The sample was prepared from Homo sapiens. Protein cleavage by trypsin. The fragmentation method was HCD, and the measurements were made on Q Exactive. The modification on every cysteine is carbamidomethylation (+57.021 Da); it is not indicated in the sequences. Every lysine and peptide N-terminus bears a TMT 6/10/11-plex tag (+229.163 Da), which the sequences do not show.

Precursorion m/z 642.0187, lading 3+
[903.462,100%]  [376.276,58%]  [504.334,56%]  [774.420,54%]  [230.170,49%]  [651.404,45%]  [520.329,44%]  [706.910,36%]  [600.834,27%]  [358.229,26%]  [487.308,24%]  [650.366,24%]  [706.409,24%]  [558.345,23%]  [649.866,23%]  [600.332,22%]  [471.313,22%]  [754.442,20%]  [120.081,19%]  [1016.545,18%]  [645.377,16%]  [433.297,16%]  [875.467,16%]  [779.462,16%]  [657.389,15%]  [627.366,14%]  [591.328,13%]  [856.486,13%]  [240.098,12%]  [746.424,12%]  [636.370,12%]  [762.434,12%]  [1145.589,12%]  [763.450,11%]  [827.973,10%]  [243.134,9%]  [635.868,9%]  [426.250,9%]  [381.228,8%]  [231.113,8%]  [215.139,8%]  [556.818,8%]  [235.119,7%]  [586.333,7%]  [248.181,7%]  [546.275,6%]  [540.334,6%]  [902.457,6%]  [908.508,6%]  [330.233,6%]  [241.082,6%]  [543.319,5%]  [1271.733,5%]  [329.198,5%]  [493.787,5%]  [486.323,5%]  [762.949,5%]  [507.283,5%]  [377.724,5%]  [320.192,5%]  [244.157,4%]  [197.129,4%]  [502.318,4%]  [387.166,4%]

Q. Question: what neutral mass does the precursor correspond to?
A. 1923.034 Da, which is the difference m/z − 1.00728 multiplied by 3.

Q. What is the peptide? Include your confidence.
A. QLSSEELEQFQK (almost certain, 99%)

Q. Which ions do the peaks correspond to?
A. y(1) (376.276), y(2) (504.334), y(3) (651.404), y(4) (779.462), y(5) (908.508), b(1) (358.229), b(2) (471.313), b(3) (558.345), b(4) (645.377), b(5) (774.420), b(6) (903.462), b(7) (1016.545), b(8) (1145.589), y(2)-H2O (486.323), y(2)-NH3 (487.308), y(2)-NH3²⁺ (244.157), y(4)-NH3 (762.434), b(3)-H2O (540.334), b(4)-H2O (627.366), a(1) (330.233), a(5) (746.424), a(6) (875.467), internal EL-CO (215.139), internal EL (243.134), imm F (120.081), cleaved tag (230.170)

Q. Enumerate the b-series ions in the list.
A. b1, b2, b3, b4, b5, b6, b7 and b8.